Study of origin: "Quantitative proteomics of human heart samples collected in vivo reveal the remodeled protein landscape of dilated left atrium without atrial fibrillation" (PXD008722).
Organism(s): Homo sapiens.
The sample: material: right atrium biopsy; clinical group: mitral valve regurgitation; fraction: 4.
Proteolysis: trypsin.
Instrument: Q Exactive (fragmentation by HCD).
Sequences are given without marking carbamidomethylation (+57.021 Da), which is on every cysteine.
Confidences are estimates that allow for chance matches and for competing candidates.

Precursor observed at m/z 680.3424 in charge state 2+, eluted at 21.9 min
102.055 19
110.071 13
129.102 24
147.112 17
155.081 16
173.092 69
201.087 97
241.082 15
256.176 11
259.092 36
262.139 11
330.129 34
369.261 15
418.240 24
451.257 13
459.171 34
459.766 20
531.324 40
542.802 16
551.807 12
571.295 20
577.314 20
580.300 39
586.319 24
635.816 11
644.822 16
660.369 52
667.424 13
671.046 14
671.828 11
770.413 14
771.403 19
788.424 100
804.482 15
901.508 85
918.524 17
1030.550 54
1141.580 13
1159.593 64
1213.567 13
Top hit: AEEELQELRDK
ID confidence: 99%
Mods: none | Molecular formula: C56H94N16O23 | Calculated mass: 1358.6678 Da | Mass error: +1.8 ppm | Explained intensity: 82% | From protein: Filamin-A-interacting protein 1 (FILIP1, Q7Z7B0) | Position in protein: 355-365 | Organism: Homo sapiens | Neutral mass: 1358.670 Da | Order taken from the database: none
Peak assignments:
102.055 19 imm E
110.071 13 unassigned
129.102 24 y1-H2O
147.112 17 y1
155.081 16 unassigned
173.092 69 a2
201.087 97 b2
241.082 15 internal EE-H2O
256.176 11 unassigned
259.092 36 internal EE
262.139 11 y2
330.129 34 b3
369.261 15 unassigned
418.240 24 y3
451.257 13 y7++
459.171 34 b4
459.766 20 unassigned
531.324 40 y4
542.802 16 unassigned
551.807 12 unassigned
571.295 20 y9-H2O++
577.314 20 unassigned
580.300 39 y9++
586.319 24 unassigned
635.816 11 y10-H2O++
644.822 16 y10++
660.369 52 y5
667.424 13 unassigned
671.046 14 unassigned
671.828 11 prec-NH3++
770.413 14 y6-H2O
771.403 19 y6-NH3
788.424 100 y6
804.482 15 unassigned
901.508 85 y7
918.524 17 unassigned
1030.550 54 y8
1141.580 13 y9-H2O
1159.593 64 y9
1213.567 13 b10